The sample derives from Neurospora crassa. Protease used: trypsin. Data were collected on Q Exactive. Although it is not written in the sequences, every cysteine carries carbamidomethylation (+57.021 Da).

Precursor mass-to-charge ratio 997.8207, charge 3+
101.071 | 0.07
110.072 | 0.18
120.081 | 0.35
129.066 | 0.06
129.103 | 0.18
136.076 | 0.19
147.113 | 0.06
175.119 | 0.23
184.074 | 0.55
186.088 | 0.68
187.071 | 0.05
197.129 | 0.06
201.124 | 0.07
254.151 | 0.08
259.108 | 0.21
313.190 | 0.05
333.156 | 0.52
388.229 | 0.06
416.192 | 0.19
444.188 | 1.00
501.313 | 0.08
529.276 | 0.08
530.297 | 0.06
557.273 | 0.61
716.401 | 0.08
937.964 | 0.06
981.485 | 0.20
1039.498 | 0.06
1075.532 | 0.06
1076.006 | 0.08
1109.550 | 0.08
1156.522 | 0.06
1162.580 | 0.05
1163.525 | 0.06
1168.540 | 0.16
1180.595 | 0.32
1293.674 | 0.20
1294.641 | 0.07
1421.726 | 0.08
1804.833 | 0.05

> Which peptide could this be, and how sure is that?
(-17.03)-QFGQLVGEFQGMQHQIAQSYTEIAAAR, 0.99

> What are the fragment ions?
175.119  y1
388.229  y4
501.313  y5
981.485  y9
1109.550  y10
1180.595  y11
1293.674  y12
1421.726  y13
937.964  y17^2
1075.532  y19^2
1168.540  y21^2
259.108  b2
444.188  b4
557.273  b5
1162.580  y11-H2O
1156.522  b11-H2O
416.192  a4
529.276  a5
186.088  int(GQ)
187.071  int(GE)
333.156  int(FGQ)
101.071  Q immonium
110.072  H immonium
120.081  F immonium
136.076  Y immonium

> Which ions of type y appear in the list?
y1, y4, y5, y9, y10, y11, y12, y13, y17, y19 and y21.

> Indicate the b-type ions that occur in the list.
b2, b4 and b5.

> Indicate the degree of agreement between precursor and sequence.
The theoretical m/z is 997.8188, which gives an error of +1.9 ppm.

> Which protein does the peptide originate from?
Short/branched chain specific acyl-CoA dehydrogenase, mitochondrial (NCU06543, Q7S9I3), residues 320 to 346.